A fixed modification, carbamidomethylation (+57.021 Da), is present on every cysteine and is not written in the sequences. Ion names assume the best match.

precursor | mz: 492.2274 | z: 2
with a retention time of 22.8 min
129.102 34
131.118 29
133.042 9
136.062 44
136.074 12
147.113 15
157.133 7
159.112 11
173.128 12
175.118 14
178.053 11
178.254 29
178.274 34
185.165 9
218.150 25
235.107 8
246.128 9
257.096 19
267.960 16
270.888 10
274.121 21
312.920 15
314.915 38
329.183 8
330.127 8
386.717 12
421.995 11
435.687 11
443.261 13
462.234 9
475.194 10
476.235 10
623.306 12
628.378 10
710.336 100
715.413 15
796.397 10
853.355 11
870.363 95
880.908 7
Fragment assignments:
710.336	y6
870.363	y7
129.102	y1-H2O
218.150	y2
274.121	b2
147.113	y1
623.306	y5
435.687	y7 2+
476.235	y4
246.128	a2
133.042	imm(C(cam))
330.127	internal EEA
235.107	internal SF
329.183	y3-H2O
First choice: ICSFEEAK
Confidence in the match: 0.99
Other possibilities: none in contention
Formula: C42H66N10O15S
Error: -2.8 ppm
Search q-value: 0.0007
Protein match: Serine/threonine-protein phosphatase 2B catalytic subunit beta isoform (Ppp3cb, P48453)
Organism: Mus musculus
Order not fixed by the main ion series: none

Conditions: Material from Mus musculus was analysed. 80S monosomes isolated; proteins extracted in urea buffer, trypsin digested, desalted on tC18 Sep-Pak; nanoLC (Easy-nLC 1200, PepMap C18 trap and 25 cm analytical column) coupled to Orbitrap Fusion Lumos. Conditions of this sample: material: brain; time: adult; extract: 80S ribosome (monosome) proteins. Peptides were produced with trypsin as the protease. The spectra come from Orbitrap Fusion Lumos, and fragmentation was by HCD.